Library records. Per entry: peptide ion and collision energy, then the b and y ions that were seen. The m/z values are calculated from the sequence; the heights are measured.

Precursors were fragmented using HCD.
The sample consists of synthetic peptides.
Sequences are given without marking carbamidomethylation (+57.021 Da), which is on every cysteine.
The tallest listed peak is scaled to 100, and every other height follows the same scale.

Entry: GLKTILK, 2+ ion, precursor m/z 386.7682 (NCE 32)
602.424 : 100 [y5]
147.113 : 90 [y1]
474.329 : 80 [y4]
260.197 : 67 [y2]
513.340 : 39 [b5]
400.255 : 27 [b4]
299.208 : 21 [b3]
373.281 : 21 [y3]
171.113 : 19 [b2]
301.715 : 18 [y5^2]
358.257 : 12 [y6^2]
626.424 : 11 [b6]

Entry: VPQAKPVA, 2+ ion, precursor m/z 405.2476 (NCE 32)
355.713 : 100 [y7^2]
286.176 : 25 [y3]
311.190 : 24 [b6^2]
485.308 : 17 [y5]
613.367 : 14 [y6]
197.128 : 12 [b2]
414.271 : 8 [y4]
524.319 : 8 [b5]
710.420 : 8 [y7]
262.663 : 4 [b5^2]
621.372 : 4 [b6]
189.123 : 3 [y2]

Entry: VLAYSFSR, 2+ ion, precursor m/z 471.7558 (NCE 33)
730.352 : 100 [y6]
659.315 : 32 [y5]
213.160 : 25 [b2]
496.251 : 18 [y4]
843.436 : 16 [y7]
175.119 : 11 [y1]
284.197 : 5 [b3]
409.219 : 4 [y3]
262.151 : 1 [y2]

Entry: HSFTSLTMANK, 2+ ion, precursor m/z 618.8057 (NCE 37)
225.098 : 100 [b2]
261.156 : 57 [y2]
332.193 : 37 [y3]
147.113 : 33 [y1]
463.233 : 25 [y4]
564.281 : 25 [y5]
774.378 : 25 [b7]
1099.545 : 22 [y10]
673.330 : 17 [b6]
560.246 : 16 [b5]
1012.513 : 16 [y9]
372.167 : 13 [b3]
764.397 : 12 [y7]
865.445 : 12 [y8]
473.214 : 8 [b4]
905.419 : 8 [b8]
387.693 : 7 [b7^2]
976.456 : 7 [b9]
677.365 : 6 [y6]
1090.499 : 2 [b10]

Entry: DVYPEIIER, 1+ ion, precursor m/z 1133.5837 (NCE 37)
175.119 : 100 [y1]
1018.557 : 73 [y8]
530.330 : 53 [y4]
215.103 : 34 [b2]
378.166 : 30 [b3]
756.425 : 29 [y6]
304.162 : 20 [y2]
417.246 : 17 [y3]
604.261 : 14 [b5]
919.488 : 11 [y7]
717.345 : 5 [b6]
659.372 : 4 [y5]

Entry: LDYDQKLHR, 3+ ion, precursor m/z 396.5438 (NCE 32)
425.262 : 100 [y3]
175.119 : 95 [y1]
312.178 : 80 [y2]
553.357 : 67 [y4]
796.442 : 55 [y6]
537.770 : 44 [y8^2]
480.257 : 43 [y7^2]
681.415 : 41 [y5]
398.725 : 36 [y6^2]
229.118 : 19 [b2]
341.211 : 19 [y5^2]
763.362 : 8 [b6]
277.182 : 4 [y4^2]
507.209 : 2 [b4]